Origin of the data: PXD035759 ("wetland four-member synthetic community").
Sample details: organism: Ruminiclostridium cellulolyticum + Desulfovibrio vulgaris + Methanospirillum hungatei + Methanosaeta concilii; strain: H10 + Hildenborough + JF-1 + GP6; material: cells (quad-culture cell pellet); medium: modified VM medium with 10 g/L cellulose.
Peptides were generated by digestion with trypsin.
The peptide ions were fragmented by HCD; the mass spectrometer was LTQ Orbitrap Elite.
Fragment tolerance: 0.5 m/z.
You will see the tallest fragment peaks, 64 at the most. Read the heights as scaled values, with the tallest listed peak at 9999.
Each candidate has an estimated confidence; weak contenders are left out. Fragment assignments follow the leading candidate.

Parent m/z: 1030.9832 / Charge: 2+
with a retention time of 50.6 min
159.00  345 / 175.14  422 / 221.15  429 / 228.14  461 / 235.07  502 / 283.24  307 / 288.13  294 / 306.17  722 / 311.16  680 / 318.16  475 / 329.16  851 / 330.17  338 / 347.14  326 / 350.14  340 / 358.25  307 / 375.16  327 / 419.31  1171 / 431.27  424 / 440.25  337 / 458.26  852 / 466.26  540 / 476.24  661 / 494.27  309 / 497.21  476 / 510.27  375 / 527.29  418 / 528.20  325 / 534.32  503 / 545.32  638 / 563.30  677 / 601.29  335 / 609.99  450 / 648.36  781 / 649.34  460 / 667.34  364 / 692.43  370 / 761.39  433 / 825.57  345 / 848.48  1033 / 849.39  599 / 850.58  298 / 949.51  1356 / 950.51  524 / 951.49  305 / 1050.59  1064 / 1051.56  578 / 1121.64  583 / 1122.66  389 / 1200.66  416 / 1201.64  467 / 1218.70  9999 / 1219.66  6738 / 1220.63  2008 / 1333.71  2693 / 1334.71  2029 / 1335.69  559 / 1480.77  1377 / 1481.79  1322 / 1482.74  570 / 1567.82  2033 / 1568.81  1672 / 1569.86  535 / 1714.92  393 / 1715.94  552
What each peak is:
mz,ion
159.00,b2
175.14,y1
228.14,b3-H2O
288.13,y2-H2O
306.17,y2
329.16,b4-H2O
347.14,b4
419.31,y3
466.26,a5
476.24,b5-H2O
494.27,b5
534.32,y4
563.30,b6-H2O
609.99,y11(2+)
648.36,y5
667.34,y12(2+)
761.39,y6
848.48,y7
849.39,y7 isotope
949.51,y8
950.51,y8 isotope
1050.59,y9
1051.56,y9 isotope
1121.64,y10
1122.66,y10 isotope
1200.66,y11-H2O
1201.64,y11-NH3
1218.70,y11
1219.66,y11 isotope
1333.71,y12
1334.71,y12 isotope
1480.77,y13
1481.79,y13 isotope
1567.82,y14
1568.81,y14 isotope
1714.92,y15
Plausible peptides:
* GTSTFSFDPATTSINDIMR, very high
Share of listed intensity explained: 76%; Backbone bonds with an ion: 16 of 18; Protein match: Flagellar hook-associated protein 2 (Ccel_0105, B8I4D9); Protein positions: 402-420; Precursor neutral mass: 2059.952 Da; Residues the ladder does not order: G1-T2, S3-T4